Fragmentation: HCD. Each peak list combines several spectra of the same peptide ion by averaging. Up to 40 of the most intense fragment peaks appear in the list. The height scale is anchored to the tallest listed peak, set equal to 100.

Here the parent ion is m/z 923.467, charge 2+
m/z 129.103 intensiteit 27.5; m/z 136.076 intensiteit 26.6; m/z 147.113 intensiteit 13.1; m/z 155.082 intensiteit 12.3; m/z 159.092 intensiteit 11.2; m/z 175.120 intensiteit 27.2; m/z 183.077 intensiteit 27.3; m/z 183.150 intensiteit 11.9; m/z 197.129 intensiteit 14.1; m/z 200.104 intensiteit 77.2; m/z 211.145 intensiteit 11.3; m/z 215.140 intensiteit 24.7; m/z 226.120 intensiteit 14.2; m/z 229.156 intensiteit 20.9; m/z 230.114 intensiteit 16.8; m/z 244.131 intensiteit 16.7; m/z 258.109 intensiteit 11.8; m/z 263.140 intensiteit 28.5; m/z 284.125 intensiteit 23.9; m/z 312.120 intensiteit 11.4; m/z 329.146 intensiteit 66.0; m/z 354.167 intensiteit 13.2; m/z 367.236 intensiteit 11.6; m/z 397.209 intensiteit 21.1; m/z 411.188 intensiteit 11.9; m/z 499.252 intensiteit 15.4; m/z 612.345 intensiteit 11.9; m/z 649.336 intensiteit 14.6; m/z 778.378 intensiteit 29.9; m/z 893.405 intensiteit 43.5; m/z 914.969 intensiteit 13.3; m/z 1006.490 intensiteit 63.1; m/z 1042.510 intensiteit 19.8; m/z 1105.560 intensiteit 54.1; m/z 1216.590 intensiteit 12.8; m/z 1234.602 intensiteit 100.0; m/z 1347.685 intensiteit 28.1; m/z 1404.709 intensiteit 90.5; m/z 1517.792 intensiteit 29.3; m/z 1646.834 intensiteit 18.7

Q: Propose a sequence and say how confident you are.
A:
  AQELGIEVIDETEMLR [0.99]

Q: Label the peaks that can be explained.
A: 175.120 y1 | 183.077 b2-NH3 | 200.104 b2 | 230.114 int. QE-CO | 258.109 int. QE | 312.120 b3-NH3 | 329.146 b3 | 499.252 b5 | 649.336 y5 | 778.378 y6 | 893.405 y7 | 1006.490 y8 | 1105.560 y9 | 1216.590 y10-H2O | 1234.602 y10 | 1347.685 y11 | 1404.709 y12 | 1517.792 y13 | 1646.834 y14

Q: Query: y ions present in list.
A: y1, y5, y6, y7, y8, y9, y10, y11, y12, y13 and y14.